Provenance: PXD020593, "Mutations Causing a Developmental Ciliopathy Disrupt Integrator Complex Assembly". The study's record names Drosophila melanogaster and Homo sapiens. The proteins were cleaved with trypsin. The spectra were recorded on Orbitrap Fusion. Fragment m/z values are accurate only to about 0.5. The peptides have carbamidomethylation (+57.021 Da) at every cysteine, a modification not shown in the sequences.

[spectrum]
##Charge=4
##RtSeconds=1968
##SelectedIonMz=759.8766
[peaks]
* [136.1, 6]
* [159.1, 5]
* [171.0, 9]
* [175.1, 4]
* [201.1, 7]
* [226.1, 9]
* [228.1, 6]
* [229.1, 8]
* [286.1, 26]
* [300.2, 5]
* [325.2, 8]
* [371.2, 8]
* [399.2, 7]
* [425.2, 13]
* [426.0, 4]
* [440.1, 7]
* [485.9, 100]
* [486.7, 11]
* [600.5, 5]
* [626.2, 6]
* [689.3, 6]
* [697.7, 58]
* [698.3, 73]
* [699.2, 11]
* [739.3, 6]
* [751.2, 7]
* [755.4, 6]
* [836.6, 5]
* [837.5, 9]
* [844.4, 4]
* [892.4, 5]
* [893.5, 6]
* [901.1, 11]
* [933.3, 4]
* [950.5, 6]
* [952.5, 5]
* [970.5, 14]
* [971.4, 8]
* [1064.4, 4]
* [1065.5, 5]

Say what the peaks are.
175.1 (y1) | 425.2 (y3) | 970.5 (y7) | 485.9 (y7^2) | 698.3 (y11^2) | 901.1 (y14^2) | 950.5 (y15^2) | 171.0 (b2) | 286.1 (b3) | 399.2 (b4) | 952.5 (y7-18) | 371.2 (a4) | 136.1 (imm. Y) | 159.1 (imm. W) | 426.0 (y3 isotope) | 971.4 (y7 isotope)

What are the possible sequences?
1. GLDIPQVDWIVQYDPPDDPREYIHR (confidence 99%)

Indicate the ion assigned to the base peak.
The peak at m/z 485.9 is assigned to y7^2, which represents the last 7 residues (PREYIHR), charge 2+.

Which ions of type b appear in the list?
b2, b3 and b4.

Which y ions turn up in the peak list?
y1, y3, y7, y11, y14 and y15.

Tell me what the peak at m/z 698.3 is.
m/z 698.3 = y11^2; the last 11 residues (PPDDPREYIHR), charge 2+.